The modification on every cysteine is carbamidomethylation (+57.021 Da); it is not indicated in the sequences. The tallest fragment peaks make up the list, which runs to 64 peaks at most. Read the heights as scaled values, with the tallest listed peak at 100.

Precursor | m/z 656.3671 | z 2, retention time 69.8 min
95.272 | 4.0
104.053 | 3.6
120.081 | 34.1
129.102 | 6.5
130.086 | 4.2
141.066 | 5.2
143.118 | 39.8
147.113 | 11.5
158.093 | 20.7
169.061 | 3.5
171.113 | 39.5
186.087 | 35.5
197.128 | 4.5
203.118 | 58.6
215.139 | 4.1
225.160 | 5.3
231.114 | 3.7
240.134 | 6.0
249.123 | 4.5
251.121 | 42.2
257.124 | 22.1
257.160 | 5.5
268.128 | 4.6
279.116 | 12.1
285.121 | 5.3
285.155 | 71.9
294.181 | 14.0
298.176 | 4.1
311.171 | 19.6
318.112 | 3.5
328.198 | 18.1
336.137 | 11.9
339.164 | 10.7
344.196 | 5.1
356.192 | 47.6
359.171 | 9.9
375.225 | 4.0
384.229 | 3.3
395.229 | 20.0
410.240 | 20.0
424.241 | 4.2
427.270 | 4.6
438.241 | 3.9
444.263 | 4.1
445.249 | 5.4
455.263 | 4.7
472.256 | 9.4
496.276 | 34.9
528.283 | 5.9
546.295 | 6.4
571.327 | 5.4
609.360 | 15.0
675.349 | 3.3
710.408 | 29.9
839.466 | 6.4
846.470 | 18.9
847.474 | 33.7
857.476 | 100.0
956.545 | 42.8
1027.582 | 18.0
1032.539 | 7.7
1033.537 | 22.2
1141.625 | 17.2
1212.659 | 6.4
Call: VANAVFTITTFK, probability 99%
Mass error: -2.9 ppm; Cleavages seen: 11 of 11; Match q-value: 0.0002; Source protein: Tetratricopeptide repeat domain protein (PBR_2596, D8DYV1); Organism: Segatella baroniae; Order not fixed by the main ion series: none
Assigned peaks:
* 147.113 = y1 +K
* 294.181 = y2 +F
* 395.229 = y3 +T
* 496.276 = y4 +T
* 609.360 = y5 +I
* 710.408 = y6 +T
* 857.476 = y7 +F
* 956.545 = y8 +V
* 1027.582 = y9 +A
* 1141.625 = y10 +N
* 1212.659 = y11 +A
* 171.113 = b2 +VA
* 285.155 = b3 +N
* 356.192 = b4 +A
* 455.263 = b5 +V
* 129.102 = y1-H2O
* 130.086 = y1-NH3
* 839.466 = y7-H2O
* 268.128 = b3-NH3
* 339.164 = b4-NH3
* 143.118 = a2
* 257.160 = a3
* 328.198 = a4
* 158.093 = AN-CO internal
* 186.087 = AN internal
* 197.128 = TI-H2O internal
* 215.139 = TI internal
* 231.114 = FT-H2O internal
* 249.123 = FT internal
* 257.124 = ANA internal
* 120.081 = immonium F
Probably co-isolated: FMGEPFNLVEK, charge 2, m/z 655.82; its peaks: b2 279.116, b3 336.137, y3 375.225, y7 846.470, y9 1032.539

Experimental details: The biological material was derived from Segatella baroniae B14. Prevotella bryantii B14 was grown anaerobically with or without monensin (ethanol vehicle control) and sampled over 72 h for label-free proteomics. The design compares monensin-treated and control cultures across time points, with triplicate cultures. Sample conditions: strain: B14; material: cells; medium: M2-B. The protein sample was treated with trypsin for digestion. Fragmentation was carried out by HCD, with Q Exactive HF as the instrument.